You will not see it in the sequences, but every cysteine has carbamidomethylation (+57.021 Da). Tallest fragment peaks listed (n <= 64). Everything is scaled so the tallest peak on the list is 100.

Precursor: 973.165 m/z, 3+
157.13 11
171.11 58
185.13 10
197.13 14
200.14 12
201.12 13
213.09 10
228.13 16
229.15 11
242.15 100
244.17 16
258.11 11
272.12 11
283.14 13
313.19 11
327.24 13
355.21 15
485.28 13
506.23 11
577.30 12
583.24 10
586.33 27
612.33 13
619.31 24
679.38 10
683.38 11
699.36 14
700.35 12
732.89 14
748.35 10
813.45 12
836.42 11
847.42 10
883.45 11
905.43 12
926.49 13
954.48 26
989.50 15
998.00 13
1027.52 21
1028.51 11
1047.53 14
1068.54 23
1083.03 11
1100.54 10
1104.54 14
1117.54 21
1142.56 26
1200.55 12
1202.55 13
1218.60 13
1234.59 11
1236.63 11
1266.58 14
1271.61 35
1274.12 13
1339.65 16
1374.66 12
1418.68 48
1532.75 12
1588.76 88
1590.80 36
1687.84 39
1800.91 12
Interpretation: VAALQEAAEAYLVGLFEDTNLCAIHAK
Chance of being right: 99%
Other contenders: none in contention
Modifications: only the fixed ones | Matched intensity: 55% | Bonds covered: 16 of 26 | Measured neutral mass: 2916.473 Da | Peptide ends: one end was not made by the enzyme
Identified fragments: 242.15 (b_3), 1588.76 (y_14), 171.11 (b_2), 1418.68 (y_12), 1687.84 (y_15), 1271.61 (y_11), 954.48 (b_10), 1142.56 (y_10), 1117.54 (b_11), 1027.52 (y_9), 228.13 (int(NL)), 355.21 (y_3), 699.36 (y_6), 612.33 (b_6), 201.12 (y_2-NH3), 926.49 (y_8), 200.14 (y_2-H2O), 1800.91 (y_16), 272.12 (int(EAA)), 313.19 (int(ALQ)), 258.11 (int(QE)), 883.45 (b_9), 157.13 (int(AL-CO)), 683.38 (b_7), 1100.54 (b_11-NH3), 185.13 (int(AL))

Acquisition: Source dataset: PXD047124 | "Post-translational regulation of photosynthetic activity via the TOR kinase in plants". The origin of the sample is Nicotiana benthamiana. The sample: material: leaf; treatment: AZD-8055 (TOR inhibitor); dose: 10 µM. The protease used was trypsin. Acquisition details: instrument Q Exactive, fragmentation HCD.